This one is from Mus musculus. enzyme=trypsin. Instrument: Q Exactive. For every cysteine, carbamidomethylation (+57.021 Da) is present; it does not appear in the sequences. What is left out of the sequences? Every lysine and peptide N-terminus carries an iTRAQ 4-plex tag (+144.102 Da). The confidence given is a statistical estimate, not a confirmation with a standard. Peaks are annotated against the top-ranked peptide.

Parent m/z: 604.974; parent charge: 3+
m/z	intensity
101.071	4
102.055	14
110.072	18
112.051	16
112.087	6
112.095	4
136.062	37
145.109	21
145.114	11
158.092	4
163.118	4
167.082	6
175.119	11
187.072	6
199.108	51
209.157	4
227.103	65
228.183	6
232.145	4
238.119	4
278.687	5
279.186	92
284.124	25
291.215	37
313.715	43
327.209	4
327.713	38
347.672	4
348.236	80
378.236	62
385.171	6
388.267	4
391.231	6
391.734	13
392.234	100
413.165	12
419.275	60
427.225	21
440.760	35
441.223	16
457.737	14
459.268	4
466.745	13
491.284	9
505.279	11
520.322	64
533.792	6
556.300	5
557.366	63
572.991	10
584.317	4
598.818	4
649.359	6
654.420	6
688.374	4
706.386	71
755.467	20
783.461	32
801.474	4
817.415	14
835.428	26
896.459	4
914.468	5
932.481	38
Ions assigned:
291.215 → y1 +K
348.236 → y2 +G
419.275 → y3 +A
520.322 → y4 +T
649.359 → y5 +E
706.386 → y6 +G
835.428 → y7 +E
932.481 → y8 +P
466.745 → y8²⁺
209.157 → b1²⁺ +K
441.223 → b5²⁺
688.374 → y6-H2O
817.415 → y7-H2O
914.468 → y8-H2O
457.737 → y8-H2O²⁺
557.366 → b3-H3PO4
279.186 → b3-H3PO4²⁺
654.420 → b4-H3PO4
327.713 → b4-H3PO4²⁺
783.461 → b5-H3PO4
392.234 → b5-H3PO4²⁺
440.760 → b6-H3PO4²⁺
505.279 → b7-H3PO4²⁺
533.792 → b8-H3PO4²⁺
187.072 → internal EG
199.108 → internal PE-CO
227.103 → internal PE
284.124 → internal PEG
413.165 → internal EPEG
102.055 → Imm-E
145.109 → cleaved tag
Peptide: KAS[Phospho]PEPEGETAGK (near certain)
Mods: phosphorylation on S3 | Explained intensity: 74% | Bond coverage: 9 of 12 | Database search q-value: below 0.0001 | Source protein: Interferon regulatory factor 2-binding protein 1 (Irf2bp1, Q8R3Y8) | Taxon: Mus musculus | Measured neutral mass: 1811.900 Da | Residues whose order the peaks leave open: A2-E5